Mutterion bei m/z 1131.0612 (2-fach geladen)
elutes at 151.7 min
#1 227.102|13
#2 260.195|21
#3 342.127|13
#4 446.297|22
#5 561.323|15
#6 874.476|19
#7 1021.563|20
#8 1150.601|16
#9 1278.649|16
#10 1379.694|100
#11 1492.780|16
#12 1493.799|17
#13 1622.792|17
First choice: LGAGPEDEITQEFAELDSVIK (90%)
Modifications: none | Intensity explained: 89% | Bonds covered: 9 of 20 | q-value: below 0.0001 | From protein: Uncharacterized protein (CHLRE_02g103050v5, A0A2K3E2E5) | Taxon: Chlamydomonas reinhardtii | Order taken from the database: L1-E8, A14-L16, S18-V19, I20-K21
Labelled peaks:
mz,ion
1379.694,y12
446.297,y4
260.195,y2
1021.563,y9
874.476,y8
1278.649,y11
1150.601,y10
1492.780,y13
561.323,y5
342.127,internal PED
227.102,internal PE

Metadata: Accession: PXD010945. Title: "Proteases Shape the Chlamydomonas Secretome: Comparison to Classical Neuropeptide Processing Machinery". Sample: Chlamydomonas reinhardtii. Sample details: material: soluble secretome of mating gametes; extract: SDS-PAGE gel slice, tryptic digest. Protein cleavage by trypsin. The instrument used was Orbitrap Fusion.